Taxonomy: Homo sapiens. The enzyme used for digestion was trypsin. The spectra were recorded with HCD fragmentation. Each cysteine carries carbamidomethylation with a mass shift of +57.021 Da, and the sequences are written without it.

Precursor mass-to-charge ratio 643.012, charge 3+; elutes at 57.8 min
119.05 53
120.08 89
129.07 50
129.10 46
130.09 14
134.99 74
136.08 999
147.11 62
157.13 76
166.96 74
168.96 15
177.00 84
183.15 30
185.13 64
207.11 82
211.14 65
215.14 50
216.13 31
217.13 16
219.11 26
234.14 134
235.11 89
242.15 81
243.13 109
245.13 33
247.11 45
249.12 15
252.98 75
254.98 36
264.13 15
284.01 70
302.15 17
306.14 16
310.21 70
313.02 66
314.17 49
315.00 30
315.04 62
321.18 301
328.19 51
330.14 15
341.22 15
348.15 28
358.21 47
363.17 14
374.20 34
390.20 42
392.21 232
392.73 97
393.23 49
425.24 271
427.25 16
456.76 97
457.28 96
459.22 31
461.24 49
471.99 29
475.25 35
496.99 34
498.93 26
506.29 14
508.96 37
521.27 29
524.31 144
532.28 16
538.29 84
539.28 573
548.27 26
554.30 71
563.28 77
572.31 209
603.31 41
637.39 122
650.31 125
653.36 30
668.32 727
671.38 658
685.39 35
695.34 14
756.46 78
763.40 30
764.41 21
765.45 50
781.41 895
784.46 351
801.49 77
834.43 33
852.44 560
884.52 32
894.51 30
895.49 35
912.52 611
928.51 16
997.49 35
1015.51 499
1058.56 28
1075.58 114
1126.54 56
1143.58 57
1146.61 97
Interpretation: FPLVDVLQYALEFASSK
Reliability: secure, 99%
Modified residues: none; Elemental formula: C92H139N19O26; Explained intensity: 86%; Backbone bonds with an ion: 15 of 16; Taxon: Homo sapiens; Precursor neutral mass: 1926.014 Da
Peak assignments: imm(F) at 120.08, y1-H2O at 129.10, y1-NH3 at 130.09, imm(Y) at 136.08, y1 at 147.11, int. AL-CO at 157.13, int. PL-CO at 183.15, int. AL at 185.13, int. YA-CO at 207.11, int. PL at 211.14, int. LE-CO at 215.14, y2-H2O at 216.13, a2 at 217.13, int. FA at 219.11, y2 at 234.14, int. YA at 235.11, int. LQ at 242.15, int. LE at 243.13, b2 at 245.13, int. FAS at 306.14, int. PLV at 310.21, int. VDV at 314.17, y3 at 321.18, int. LVD at 328.19, int. EFA-H2O at 330.14, int. VLQ at 341.22, int. EFA at 348.15, b3 at 358.21, int. QYA at 363.17, y4-H2O at 374.20, int. LEF at 390.20, y4 at 392.21, int. PLVD at 425.24, int. LVDV at 427.25, b4 at 457.28, int. ALEF at 461.24, y5-H2O at 521.27, int. PLVDV at 524.31, y5 at 539.28, b5-H2O at 554.30, y10-H2O 2+ at 563.28, b5 at 572.31, int. PLVDVL at 637.39, y6-H2O at 650.31, b6-H2O at 653.36, y6 at 668.32, b6 at 671.38, a7 at 756.46, y7-H2O at 763.40, y7 at 781.41, b7 at 784.46, y8-H2O at 834.43, y8 at 852.44, b8-H2O at 894.51, b8-NH3 at 895.49, b8 at 912.52, y9-H2O at 997.49, y9 at 1015.51, b9-NH3 at 1058.56, b9 at 1075.58, y10-NH3 at 1126.54, y10 at 1143.58, b10 at 1146.61